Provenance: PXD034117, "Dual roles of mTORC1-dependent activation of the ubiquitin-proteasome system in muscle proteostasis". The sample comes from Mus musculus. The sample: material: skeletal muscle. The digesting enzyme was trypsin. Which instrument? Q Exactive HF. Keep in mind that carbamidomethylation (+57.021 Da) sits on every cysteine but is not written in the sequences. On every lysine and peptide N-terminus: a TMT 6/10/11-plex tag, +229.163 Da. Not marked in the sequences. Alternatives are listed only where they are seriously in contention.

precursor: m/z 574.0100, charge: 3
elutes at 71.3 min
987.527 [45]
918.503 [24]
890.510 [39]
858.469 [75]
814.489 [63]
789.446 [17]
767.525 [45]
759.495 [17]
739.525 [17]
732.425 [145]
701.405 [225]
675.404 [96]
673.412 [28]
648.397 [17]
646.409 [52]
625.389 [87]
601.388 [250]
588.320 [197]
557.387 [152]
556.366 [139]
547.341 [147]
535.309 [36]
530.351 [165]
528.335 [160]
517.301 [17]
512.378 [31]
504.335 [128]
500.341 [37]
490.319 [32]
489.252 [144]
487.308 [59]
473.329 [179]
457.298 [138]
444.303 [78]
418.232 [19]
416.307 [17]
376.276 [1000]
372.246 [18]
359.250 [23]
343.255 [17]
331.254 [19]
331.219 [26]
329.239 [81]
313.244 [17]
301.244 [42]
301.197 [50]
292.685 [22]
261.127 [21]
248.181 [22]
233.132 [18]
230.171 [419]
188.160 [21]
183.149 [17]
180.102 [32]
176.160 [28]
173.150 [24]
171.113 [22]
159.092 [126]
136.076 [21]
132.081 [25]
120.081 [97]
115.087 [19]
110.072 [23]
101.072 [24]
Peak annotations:
376.276 → y1 +K
490.319 → y2 +N
547.341 → y3 +G
646.409 → y4 +V
759.495 → y5 +L
489.252 → b3 +GSD
588.320 → b4 +V
701.405 → b5 +I
814.489 → b6 +I
359.250 → y1-NH3
673.412 → a5
230.171 → intact tag
Candidates, best first:
  GSDVIIM[Oxidation]LVGNK (0.99)
PTMs: oxidation on M7
Calculated mass: 1719.0006 Da
Error: +4.4 ppm
Cleavages seen: 9 of 11
Observed mass: 1719.008 Da
Likely also present: VQAFGWSLPQK/3 at m/z 573.67, with b2 457.298, y2 504.335, b3 528.335, y3 601.388, b4 675.404, b5 732.425, b6 918.503